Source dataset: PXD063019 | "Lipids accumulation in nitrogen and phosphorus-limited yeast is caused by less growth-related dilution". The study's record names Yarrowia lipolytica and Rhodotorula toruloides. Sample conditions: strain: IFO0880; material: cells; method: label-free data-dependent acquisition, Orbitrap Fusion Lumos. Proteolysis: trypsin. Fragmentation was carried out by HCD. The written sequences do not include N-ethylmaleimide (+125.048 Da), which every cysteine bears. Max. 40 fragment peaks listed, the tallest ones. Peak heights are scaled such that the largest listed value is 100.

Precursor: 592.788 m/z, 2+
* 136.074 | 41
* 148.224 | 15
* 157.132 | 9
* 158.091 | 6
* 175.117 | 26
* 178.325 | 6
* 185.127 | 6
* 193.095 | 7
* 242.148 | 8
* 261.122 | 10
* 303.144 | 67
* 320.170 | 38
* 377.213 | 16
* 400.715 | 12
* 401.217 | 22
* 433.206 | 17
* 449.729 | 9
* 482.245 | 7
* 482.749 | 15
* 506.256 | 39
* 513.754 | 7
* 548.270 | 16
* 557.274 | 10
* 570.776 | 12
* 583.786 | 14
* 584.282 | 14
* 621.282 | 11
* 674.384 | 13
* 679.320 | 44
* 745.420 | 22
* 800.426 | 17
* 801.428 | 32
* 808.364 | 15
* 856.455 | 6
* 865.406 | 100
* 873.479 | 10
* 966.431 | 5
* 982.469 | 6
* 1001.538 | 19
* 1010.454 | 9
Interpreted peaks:
m/z 136.074: immonium Y
m/z 158.091: y(1)-NH3
m/z 175.117: y(1)
m/z 303.144: b(2)-NH3
m/z 320.170: b(2)
m/z 377.213: y(3)
m/z 433.206: y(7) 2+
m/z 506.256: y(4)
m/z 583.786: precursor-H2O 2+
m/z 584.282: precursor-NH3 2+
m/z 621.282: y(5)
m/z 679.320: b(5)
m/z 808.364: b(6)
m/z 865.406: y(7)
m/z 1010.454: b(8)
Match: YRPFDETTR
Reliability: 99%
Competing matches: none in contention
Calculated mass: 1183.5622 Da | Bond coverage: 5 of 8 | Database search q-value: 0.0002 | Measured neutral mass: 1183.561 Da | Residues the ladder does not order: Y1-R2, P3-F4